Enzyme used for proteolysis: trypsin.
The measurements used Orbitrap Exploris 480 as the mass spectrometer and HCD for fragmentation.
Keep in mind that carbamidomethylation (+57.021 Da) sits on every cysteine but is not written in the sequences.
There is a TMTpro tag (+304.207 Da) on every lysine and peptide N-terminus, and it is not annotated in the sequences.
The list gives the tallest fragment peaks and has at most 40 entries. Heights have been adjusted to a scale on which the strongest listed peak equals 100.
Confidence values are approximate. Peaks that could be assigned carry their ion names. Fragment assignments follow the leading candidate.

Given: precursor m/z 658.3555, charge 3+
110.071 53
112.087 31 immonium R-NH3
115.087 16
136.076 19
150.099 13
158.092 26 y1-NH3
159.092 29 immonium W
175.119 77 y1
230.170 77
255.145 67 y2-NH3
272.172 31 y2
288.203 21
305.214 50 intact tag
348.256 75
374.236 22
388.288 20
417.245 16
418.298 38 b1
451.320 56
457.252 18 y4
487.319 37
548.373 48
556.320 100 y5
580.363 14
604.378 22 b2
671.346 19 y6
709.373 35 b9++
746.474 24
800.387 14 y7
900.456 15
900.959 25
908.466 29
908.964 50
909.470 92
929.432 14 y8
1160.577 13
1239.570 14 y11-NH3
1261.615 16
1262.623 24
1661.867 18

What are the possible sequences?
IWLNGREEDVGQPR
Estimated confidence: 0.99
Could also be: nothing close